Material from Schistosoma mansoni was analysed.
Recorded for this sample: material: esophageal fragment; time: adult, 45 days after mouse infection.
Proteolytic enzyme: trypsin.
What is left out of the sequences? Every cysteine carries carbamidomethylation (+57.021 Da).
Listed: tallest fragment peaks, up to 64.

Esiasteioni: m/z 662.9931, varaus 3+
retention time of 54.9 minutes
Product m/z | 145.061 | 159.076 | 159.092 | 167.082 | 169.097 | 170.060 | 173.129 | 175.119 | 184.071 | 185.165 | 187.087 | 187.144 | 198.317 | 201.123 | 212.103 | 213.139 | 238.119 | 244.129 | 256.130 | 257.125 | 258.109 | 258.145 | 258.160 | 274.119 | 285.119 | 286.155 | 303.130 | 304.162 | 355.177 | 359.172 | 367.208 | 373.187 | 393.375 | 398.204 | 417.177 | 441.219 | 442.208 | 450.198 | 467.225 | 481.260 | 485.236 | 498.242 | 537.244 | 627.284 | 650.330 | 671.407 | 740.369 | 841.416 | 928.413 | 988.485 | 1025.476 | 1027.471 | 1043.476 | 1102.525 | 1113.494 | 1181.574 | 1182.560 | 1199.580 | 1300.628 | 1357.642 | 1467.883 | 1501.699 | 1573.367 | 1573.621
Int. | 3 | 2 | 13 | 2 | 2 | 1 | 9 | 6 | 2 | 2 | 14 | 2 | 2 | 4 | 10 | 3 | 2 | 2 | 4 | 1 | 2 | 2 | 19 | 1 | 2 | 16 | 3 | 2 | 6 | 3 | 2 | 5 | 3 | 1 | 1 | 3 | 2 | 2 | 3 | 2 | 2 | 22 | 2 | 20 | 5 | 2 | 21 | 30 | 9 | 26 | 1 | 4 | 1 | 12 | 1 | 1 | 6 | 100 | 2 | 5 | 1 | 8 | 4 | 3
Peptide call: VWSLGSGTPNFTLEGHER
Estimated probability: 0.99
Modified residues: none
Precursor mass error: -1.0 ppm
Intensity explained: 80%
Bonds covered: 15 of 17
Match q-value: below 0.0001
Observed mass: 1985.957 Da
Stretches of unproven order: V1-W2, G5-S6
Fragment ions: 145.061 int GS; 159.076 int GT; 159.092 immonium W; 173.129 int SL-CO; 175.119 y1; 201.123 int SL; 212.103 int PN; 238.119 int GTP-H2O; 256.130 int GTP; 258.145 int SLG; 258.160 a2; 274.119 int WS; 286.155 b2; 303.130 int GSGT; 304.162 y2; 355.177 b3-H2O; 359.172 int PNF; 373.187 b3; 441.219 y3; 498.242 y4; 627.284 y5; 740.369 y6; 841.416 y7; 988.485 y8; 1102.525 y9; 1181.574 y10-H2O; 1182.560 y10-NH3; 1199.580 y10; 1300.628 y11; 1357.642 y12; 1501.699 y14